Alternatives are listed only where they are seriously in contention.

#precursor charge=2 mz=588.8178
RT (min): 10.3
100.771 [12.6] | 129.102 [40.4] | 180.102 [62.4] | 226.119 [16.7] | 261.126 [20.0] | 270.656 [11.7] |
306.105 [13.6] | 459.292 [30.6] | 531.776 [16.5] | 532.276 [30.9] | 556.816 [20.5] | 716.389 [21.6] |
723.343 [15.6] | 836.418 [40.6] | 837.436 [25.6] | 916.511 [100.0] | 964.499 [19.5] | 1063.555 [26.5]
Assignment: IM(+15.99)SLQEPSKK
Assignment confidence: highly likely
Mods: oxidation on M2
Elemental formula: C50H89N13O17S
Calculated monoisotopic mass: 1175.6220 Da
Share of listed intensity explained: 50%
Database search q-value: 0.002
From protein: Tryptophan--tRNA ligase (trpS, A0A4V1GMD9)
Residues: 189-198
Organism: Eubacterium maltosivorans
Explained peaks:
100.771 [12.6] <n/a> | 129.102 [40.4] <y1-18> | 180.102 [62.4] <n/a> | 226.119 [16.7] <n/a> | 261.126 [20.0] <b2> | 270.656 [11.7] <n/a> |
306.105 [13.6] <n/a> | 459.292 [30.6] <y4> | 531.776 [16.5] <n/a> | 532.276 [30.9] <y9^2> | 556.816 [20.5] <precursor-64^2> | 716.389 [21.6] <y6> |
723.343 [15.6] <n/a> | 836.418 [40.6] <n/a> | 837.436 [25.6] <n/a> | 916.511 [100.0] <y8> | 964.499 [19.5] <n/a> | 1063.555 [26.5] <n/a>

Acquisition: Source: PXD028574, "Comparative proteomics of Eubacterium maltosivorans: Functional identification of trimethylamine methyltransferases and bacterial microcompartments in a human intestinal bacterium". The sample under study is from Eubacterium maltosivorans. Cell pellets were sonicated, reduced (DTT), denatured (urea), alkylated (acrylamide), cleaned up by PAC on speedbeads, trypsin-digested overnight; peptides analysed by nanoLC-MS/MS on an Orbitrap Exploris 480. Enzymatic digestion was performed using trypsin. Run on Orbitrap Exploris 480, fragmented with HCD.